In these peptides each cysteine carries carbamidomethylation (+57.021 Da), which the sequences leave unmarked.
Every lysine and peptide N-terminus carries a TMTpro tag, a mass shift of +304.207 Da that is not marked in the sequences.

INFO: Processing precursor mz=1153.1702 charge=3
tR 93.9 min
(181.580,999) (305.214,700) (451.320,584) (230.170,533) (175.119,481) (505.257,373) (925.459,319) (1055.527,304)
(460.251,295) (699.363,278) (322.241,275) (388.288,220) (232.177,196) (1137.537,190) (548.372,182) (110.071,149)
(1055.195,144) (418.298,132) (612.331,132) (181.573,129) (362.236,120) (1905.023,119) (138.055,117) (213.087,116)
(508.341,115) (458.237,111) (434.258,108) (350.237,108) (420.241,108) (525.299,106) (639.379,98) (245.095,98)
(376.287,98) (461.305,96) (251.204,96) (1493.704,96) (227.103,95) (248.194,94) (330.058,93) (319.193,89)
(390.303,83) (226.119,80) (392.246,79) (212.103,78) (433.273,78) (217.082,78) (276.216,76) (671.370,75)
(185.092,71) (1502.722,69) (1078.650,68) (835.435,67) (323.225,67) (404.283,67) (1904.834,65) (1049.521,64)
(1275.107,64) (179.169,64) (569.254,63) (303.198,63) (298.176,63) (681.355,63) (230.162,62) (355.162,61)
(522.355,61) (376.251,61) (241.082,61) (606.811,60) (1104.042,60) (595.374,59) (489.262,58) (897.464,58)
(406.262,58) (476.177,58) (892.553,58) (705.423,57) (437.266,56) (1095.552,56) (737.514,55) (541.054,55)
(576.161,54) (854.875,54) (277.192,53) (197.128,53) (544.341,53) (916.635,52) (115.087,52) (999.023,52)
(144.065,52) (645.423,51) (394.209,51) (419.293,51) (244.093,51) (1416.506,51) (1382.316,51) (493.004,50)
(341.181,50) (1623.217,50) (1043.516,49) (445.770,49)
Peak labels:
mz,ion
175.119,y1
305.214,cleaved tag
362.236,b1
460.251,y4
525.299,b2
612.331,b3
639.379,y9^2+
671.370,a4
681.355,b4-H2O
699.363,b4
892.553,y5
897.464,a6
925.459,b6
1078.650,y7
1137.537,b8
1493.704,b11
Hits:
#1 GYSSPEPDIQDS[Phospho]S[Phospho]GS[Phospho]EAQSVKPSTR [0.85]
#2 another sequence or form [0.15]
Chemical formula: C123[13C]14H222N33[15N]4O60P3; Precursor mass error: -3.9 ppm; Species: Mus musculus; Measured neutral mass: 3456.489 Da; Residues whose order the peaks leave open: P5-E6, P7-D8, I9-D11, S12-E16, A17-Q18, S19-V20, P22-T24

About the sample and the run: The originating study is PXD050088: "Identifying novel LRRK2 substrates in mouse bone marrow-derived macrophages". Sample organism: Mus musculus. Experimental condition: material: bone marrow-derived macrophages. Protease: trypsin. The fragmentation method was HCD, and the measurements were made on Orbitrap Eclipse.